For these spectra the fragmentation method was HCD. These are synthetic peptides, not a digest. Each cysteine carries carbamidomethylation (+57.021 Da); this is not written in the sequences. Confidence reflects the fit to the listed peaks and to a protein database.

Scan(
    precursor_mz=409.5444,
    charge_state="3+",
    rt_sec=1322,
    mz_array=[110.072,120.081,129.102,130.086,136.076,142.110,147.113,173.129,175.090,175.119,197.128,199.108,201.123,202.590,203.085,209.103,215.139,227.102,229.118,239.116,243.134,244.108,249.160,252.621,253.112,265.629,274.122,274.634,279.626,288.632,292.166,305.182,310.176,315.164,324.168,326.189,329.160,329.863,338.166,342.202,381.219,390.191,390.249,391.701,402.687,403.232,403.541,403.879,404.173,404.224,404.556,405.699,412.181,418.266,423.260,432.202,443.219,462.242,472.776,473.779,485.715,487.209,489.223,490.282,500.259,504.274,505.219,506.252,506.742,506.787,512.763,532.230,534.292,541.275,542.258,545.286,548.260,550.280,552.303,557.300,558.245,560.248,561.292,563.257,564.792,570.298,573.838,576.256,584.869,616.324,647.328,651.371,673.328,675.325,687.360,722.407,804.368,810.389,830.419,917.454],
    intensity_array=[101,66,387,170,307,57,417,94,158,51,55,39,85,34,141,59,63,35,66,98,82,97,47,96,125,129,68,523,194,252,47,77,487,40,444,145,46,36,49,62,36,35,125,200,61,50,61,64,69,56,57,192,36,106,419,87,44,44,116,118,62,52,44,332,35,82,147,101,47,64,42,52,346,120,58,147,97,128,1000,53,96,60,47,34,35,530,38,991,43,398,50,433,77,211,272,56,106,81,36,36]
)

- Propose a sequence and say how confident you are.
  - SCRTAVELYK, probability 99%

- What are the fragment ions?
  552.303 y4, 576.256 b5, 570.298 y9(2+), 310.176 y2, 651.371 y5, 423.260 y3, 147.113 y1, 129.102 y1-18, 534.292 y4-18, 490.282 y8(2+), 136.076 Imm-Y, 288.632 b5(2+), 675.325 b6, 279.626 b5-18(2+), 130.086 y1-17, 505.219 b4, 326.189 y5(2+), 253.112 b4(2+), 804.368 b7, 244.108 b4-18(2+), 548.260 a5, 558.245 b5-18, 201.123 internal VE-28, 243.134 internal EL, 404.173 b3, 229.118 internal VE, 403.879 prec-18(3+) isotope, 215.139 internal EL-28, 342.202 internal VEL, 403.541 prec-18(3+), 402.687 b7(2+), 722.407 y6, 487.209 b4-18, 647.328 a6, 338.166 b6(2+), 561.292 y9-18(2+), 292.166 y2-18, 329.160 b6-18(2+), 489.223 internal CRTA, 917.454 b8, 202.590 b3(2+)

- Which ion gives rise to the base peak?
  m/z 552.303: y4, the last 4 residues (ELYK), charge 1+.

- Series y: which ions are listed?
  y1, y2, y3, y4, y5, y6, y8 and y9.

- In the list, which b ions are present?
  b3, b4, b5, b6, b7 and b8.